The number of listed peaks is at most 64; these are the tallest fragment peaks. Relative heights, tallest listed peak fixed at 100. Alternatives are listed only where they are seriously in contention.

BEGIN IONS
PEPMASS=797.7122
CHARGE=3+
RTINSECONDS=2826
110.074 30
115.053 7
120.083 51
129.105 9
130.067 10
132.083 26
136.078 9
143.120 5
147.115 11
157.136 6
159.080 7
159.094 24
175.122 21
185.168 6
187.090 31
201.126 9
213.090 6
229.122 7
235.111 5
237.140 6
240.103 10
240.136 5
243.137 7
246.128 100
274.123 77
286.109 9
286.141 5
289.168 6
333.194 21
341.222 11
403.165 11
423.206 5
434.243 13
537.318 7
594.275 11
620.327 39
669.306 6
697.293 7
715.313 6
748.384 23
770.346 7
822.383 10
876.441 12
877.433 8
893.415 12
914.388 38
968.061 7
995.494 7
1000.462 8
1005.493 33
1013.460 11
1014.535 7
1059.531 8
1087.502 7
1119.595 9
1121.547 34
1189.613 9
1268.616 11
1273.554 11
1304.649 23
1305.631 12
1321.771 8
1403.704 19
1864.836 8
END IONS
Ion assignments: 110.074 -> immonium H, 120.083 -> immonium F, 159.080 -> TG internal, 159.094 -> immonium W, 175.122 -> y1, 237.140 -> HV internal, 243.137 -> IE internal, 246.128 -> a2, 274.123 -> b2, 333.194 -> y3, 403.165 -> b3, 423.206 -> AHVD internal, 434.243 -> y4, 620.327 -> y5, 748.384 -> y6, 822.383 -> b14++, 876.441 -> y7, 1005.493 -> y8, 1087.502 -> b9, 1189.613 -> y10, 1273.554 -> b11, 1304.649 -> y11, 1403.704 -> y12
Best match: SWEFTEAHVDAIEQQWTGTR
Match probability: 99%
Theoretical neutral mass: 2390.0927 Da; Mass error: +9.2 ppm; Share of listed intensity explained: 57%; From protein: Ankyrin repeat and death domain-containing protein 1A (ANKDD1A, Q495B1); Residues whose order the peaks leave open: S1-W2, F4-H8, G18-T19

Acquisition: Source organism: Homo sapiens. The fragmentation method was HCD.